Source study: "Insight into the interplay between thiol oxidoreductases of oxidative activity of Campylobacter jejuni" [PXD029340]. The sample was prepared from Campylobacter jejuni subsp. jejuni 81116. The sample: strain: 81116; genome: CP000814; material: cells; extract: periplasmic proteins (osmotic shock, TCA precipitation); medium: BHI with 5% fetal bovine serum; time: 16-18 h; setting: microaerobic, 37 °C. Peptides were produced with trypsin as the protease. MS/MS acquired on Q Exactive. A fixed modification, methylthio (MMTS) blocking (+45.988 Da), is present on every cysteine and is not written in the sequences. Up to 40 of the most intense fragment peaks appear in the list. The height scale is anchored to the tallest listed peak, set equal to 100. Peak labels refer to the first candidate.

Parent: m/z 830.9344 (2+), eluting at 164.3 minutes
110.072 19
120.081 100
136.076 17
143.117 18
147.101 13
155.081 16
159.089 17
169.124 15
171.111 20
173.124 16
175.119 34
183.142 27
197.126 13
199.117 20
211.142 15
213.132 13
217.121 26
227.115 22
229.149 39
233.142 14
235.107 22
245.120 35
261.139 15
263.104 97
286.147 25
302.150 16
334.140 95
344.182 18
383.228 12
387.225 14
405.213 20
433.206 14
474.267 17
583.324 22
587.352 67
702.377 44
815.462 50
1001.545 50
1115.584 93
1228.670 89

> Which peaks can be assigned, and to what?
* 120.08 = immonium F
* 175.12 = y1
* 235.11 = a2
* 263.10 = b2
* 334.14 = b3
* 405.21 = a4
* 433.21 = b4
* 474.27 = y4
* 587.35 = y5
* 702.38 = y6
* 815.46 = y7
* 1001.55 = y8
* 1115.58 = y9
* 1228.67 = y10

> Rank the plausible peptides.
1. FDAVLNWIDLGIER (confidence 0.99)

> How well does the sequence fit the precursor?
The calculated m/z is 830.9383, so the error is -4.7 ppm.

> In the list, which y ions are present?
y1, y4, y5, y6, y7, y8, y9 and y10.

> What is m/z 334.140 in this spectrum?
The identity of the m/z 334.140 peak is b3: the first 3 residues (FDA), charge 1+.